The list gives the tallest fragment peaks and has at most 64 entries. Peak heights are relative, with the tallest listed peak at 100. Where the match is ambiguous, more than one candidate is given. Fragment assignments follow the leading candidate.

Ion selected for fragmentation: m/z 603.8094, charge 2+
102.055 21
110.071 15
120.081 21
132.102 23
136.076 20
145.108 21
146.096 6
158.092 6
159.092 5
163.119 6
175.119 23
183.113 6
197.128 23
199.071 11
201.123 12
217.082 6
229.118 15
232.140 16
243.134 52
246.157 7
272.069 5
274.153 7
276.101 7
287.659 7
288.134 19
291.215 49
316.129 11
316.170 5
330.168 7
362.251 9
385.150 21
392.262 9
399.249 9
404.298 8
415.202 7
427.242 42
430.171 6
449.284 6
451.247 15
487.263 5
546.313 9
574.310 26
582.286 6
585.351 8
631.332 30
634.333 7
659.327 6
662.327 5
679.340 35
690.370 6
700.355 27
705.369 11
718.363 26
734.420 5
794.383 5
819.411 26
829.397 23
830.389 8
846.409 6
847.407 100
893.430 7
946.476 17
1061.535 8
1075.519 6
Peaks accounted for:
  102.055 imm E
  120.081 imm F
  132.102 y1
  145.108 tag ion
  199.071 int(SE-H2O)
  201.123 int(EV-CO)
  217.082 int(SE)
  229.118 int(EV)
  243.134 y2-H2O
  399.249 a3
  427.242 b3
  546.313 a4
  574.310 b4
  631.332 b5
  690.370 a6
  700.355 b6-H2O
  718.363 b6
  819.411 a7
  829.397 b7-H2O
  847.407 b7
  946.476 b8
  1075.519 b9
Ranking:
* (itraq4)-GPQFGSEVEL (99%)
Calculated monoisotopic mass: 1205.6050 Da
Cleavages seen: 7 of 9
Protein: Angiotensin-converting enzyme (Ace, P09470)
Organism: Mus musculus
Order taken from the database: G1-Q3

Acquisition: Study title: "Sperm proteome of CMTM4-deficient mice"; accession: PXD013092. The analysed material came from Mus musculus. The sample: material: sperm; itraq mix: Cmtm4 knockout and wild type. Peptides were generated by digestion with trypsin. Spectra from Q Exactive.